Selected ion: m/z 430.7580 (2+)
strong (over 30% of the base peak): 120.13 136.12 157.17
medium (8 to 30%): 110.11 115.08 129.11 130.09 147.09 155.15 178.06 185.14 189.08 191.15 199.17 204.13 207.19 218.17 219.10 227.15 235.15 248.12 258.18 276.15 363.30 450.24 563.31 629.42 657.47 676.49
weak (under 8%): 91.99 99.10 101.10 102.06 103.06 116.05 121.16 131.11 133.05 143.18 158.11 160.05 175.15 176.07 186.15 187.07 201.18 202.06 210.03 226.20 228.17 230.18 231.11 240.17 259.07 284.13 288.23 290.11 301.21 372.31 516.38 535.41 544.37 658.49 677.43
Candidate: AILLSSEK
Probability correct: 98%
Modifications: none; Molecular formula: C38H69N9O13; Theoretical neutral mass: 859.5015 Da; Mass error: -0.0 ppm; Intensity explained: 24%; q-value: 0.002; Measured neutral mass: 859.501 Da; Order taken from the database: A1-I2
Ion assignments:
y1 147.09
y2 276.15
y3 363.30
y4 450.24
y5 563.31
y6 676.49
b2 185.14
y1-H2O 129.11
y2-H2O 258.18
a2 157.17

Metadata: Protein digestion was performed with trypsin. Spectra were acquired by HCD fragmentation. MS2 resolution: low (0.5 m/z tolerance).